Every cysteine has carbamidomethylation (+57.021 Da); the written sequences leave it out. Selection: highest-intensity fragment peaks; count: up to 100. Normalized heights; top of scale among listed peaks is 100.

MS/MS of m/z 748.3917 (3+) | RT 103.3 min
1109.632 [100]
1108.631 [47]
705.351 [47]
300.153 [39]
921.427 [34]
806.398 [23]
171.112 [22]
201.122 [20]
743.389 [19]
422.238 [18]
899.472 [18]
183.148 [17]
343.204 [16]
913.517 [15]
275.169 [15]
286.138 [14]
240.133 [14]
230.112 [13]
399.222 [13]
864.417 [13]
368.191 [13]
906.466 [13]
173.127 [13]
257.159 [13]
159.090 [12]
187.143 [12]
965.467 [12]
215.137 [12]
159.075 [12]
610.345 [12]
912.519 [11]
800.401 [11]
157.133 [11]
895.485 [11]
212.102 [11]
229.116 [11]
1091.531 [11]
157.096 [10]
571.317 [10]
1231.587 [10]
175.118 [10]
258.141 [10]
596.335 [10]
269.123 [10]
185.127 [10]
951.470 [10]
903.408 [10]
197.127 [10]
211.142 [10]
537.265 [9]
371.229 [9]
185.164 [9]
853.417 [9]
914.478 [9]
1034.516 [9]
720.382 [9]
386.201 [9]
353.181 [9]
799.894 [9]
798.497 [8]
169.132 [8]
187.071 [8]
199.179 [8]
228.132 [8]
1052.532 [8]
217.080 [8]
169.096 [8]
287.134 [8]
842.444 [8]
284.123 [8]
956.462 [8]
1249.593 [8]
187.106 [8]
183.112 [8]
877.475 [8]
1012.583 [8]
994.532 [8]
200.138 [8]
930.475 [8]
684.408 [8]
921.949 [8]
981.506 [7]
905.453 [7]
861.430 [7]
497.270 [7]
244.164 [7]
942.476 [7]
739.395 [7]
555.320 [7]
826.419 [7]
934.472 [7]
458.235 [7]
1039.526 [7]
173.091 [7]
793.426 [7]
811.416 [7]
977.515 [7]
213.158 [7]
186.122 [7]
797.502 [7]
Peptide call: LGEVPIGGTAVGTGLN(deam)TPADFGAK (secure)
Formula: C99H159N25O34; Monoisotopic mass: 2242.1481 Da; Mass error: +2.3 ppm; Intensity explained: 34%; Cleavages seen: 13 of 23; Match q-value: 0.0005; Stretches of unproven order: L1-G2, P5-A10, G12-T13, P18-A19, G22-K24
Peak identities: 171.112 b2; 200.138 y2-18; 201.122 y2-17; 212.102 internal GTA-18; 228.132 internal IGG; 230.112 internal GTA; 257.159 y3-18; 258.141 y3-17; 275.169 y3; 284.123 internal PAD; 286.138 internal GEV; 287.134 internal GGTA; 300.153 b3; 353.181 y7^2+; 371.229 a4; 399.222 b4; 422.238 y4; 497.270 internal PIGGTA; 537.265 y5; 705.351 y7; 806.398 y8; 877.475 b10-18; 895.485 b10; 903.408 y9-18; 921.427 y9; 1034.516 y10; 1091.531 y11; 1231.587 y13-18; 1249.593 y13

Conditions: Experimental condition: organism: Homo sapiens; material: dental calculus (archaeological). The proteins had been digested by trypsin. Acquired on Q Exactive Plus with HCD.